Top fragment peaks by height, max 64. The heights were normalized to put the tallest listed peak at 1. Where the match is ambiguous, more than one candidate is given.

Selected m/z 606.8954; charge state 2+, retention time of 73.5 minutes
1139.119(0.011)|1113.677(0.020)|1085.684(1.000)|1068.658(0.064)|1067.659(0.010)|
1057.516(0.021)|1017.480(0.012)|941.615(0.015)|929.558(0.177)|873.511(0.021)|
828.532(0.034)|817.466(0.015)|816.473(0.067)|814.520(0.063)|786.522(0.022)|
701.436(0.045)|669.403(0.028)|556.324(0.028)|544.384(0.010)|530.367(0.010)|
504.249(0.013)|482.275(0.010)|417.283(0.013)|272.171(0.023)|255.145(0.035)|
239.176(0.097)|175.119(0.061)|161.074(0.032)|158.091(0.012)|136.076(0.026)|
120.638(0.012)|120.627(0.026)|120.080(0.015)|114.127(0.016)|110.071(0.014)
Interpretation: [+28.0313]-VK[+28.0313]LFIGNLPR (90%)
Modified residues: dimethylation on the N-terminus and dimethylation on K2 | Molecular formula: C59H101N15O12 | Monoisotopic mass: 1211.7754 Da | Matched intensity: 77% | Bond coverage: 8 of 9 | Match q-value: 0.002 | Measured neutral mass: 1211.776 Da
Assigned peaks:
y(9): 1085.684
y(8): 929.558
y(7): 816.473
y(9)-NH3: 1068.658
y(1): 175.119
y(2)-NH3: 255.145
b(7): 828.532
y(5): 556.324
y(6): 669.403
y(2): 272.171
imm F: 120.080
b(8): 941.615
int K[+28.0313]LF: 417.283
y(1)-NH3: 158.091
y(4)-NH3: 482.275
b(4): 544.384
int K[+28.0313]LFI: 530.367

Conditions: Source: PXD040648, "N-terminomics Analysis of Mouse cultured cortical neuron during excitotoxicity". Sample species: Mus musculus. Proteolytic enzyme: trypsin. The measurements used LTQ Orbitrap as the mass spectrometer and HCD for fragmentation.